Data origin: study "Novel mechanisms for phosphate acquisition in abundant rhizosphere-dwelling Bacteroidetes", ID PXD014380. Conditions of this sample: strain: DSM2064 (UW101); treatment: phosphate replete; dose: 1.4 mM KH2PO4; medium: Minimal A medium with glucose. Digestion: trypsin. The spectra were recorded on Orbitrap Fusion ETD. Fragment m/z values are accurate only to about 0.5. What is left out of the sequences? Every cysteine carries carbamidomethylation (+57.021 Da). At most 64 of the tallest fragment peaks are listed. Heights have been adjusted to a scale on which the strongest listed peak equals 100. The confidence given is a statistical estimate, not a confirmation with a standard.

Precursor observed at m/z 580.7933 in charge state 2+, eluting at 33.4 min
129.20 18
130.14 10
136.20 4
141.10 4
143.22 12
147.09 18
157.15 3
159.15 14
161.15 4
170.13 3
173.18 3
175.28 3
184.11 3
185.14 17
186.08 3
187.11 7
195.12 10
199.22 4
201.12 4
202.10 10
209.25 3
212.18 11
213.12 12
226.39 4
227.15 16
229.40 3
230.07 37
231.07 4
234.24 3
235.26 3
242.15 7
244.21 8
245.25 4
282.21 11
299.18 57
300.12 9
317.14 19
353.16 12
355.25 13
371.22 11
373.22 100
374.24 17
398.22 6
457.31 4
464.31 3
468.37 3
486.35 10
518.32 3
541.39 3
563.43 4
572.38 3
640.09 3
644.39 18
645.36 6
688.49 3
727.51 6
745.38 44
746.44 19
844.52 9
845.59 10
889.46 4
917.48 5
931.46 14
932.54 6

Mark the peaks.
147.09 = y1, 373.22 = y3, 486.35 = y4, 644.39 = y6, 745.38 = y7, 844.52 = y8, 931.46 = y9, 230.07 = b2, 317.14 = b3, 129.20 = y1-18, 355.25 = y3-18, 468.37 = y4-18, 212.18 = b2-18, 213.12 = b2-17, 299.18 = b3-18, 398.22 = b4-18, 202.10 = a2, 374.24 = y3+i, 645.36 = y6+i, 746.44 = y7+i, 932.54 = y9+i

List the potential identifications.
DNSVTGTLPEK, 0.98

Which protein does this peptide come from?
Lipoprotein (SAMN02927916_0589, A0ABY0L813, Flavobacterium anhuiense), residues 192 to 202 (not unique: other genes encoding it, 2).

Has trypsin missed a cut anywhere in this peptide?
Zero missed sites.